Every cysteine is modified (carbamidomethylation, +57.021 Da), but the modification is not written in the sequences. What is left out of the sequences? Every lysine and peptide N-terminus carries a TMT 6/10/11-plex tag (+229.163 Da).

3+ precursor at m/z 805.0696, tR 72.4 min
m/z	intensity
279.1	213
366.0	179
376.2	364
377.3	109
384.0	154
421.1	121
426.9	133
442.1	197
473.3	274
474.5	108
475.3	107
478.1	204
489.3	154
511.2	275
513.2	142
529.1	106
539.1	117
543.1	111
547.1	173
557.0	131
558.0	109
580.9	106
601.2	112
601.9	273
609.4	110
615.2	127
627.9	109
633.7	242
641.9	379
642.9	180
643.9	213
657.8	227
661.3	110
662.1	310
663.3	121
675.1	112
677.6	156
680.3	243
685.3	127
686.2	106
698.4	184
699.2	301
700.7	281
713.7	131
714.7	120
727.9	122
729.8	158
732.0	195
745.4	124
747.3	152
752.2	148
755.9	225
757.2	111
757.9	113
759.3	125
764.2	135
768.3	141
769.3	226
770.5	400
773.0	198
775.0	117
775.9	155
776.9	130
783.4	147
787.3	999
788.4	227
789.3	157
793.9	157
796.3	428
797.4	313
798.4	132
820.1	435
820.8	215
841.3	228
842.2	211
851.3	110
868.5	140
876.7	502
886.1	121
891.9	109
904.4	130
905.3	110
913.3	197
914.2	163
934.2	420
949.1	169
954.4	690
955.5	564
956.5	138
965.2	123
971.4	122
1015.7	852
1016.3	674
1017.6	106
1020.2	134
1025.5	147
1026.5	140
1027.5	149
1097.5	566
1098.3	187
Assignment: VEQIAAIAQELNELDYYDS
Estimated confidence: very likely, 90%
Modified residues: only the fixed ones | Elemental formula: C104[13C]4H166N23[15N]O38 | Monoisotopic mass: 2412.1899 Da | Precursor error: -1.2 ppm | Share of listed intensity explained: 29% | Cleavages seen: 12 of 18 | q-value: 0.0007 | Precursor neutral mass: 2412.187 Da | Peptide ends: one end was not made by the enzyme
Peak labels:
m/z 1015.7: b16^2+
m/z 954.4: b7
m/z 1097.5: b17^2+
m/z 876.7: b14^2+
m/z 820.1: b13^2+
m/z 934.2: b15^2+
m/z 770.5: b5
m/z 641.9: b10^2+
m/z 662.1: y5
m/z 699.2: b4
m/z 841.3: b6
m/z 698.4: b11^2+
m/z 366.0: y3-H2O
m/z 547.1: y4
m/z 384.0: y3
m/z 1025.5: b8
m/z 663.3: y5 M+1
m/z 757.2: y6-H2O
m/z 529.1: y4-H2O

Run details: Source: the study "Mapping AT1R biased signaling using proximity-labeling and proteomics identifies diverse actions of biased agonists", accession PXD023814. The sample derives from Homo sapiens. Recorded for this sample: material: cells (streptavidin-enriched proximity-labeled proteins); genotype: doxycycline-inducible AT1R-APEX overexpression; extract: biotin-streptavidin enrichment; method: TMT multiplexed labeling, Orbitrap. Peptides were generated by digestion with trypsin. MS2 fragmentation method: CID. Fragment masses are of low resolution, good to about 0.5 m/z.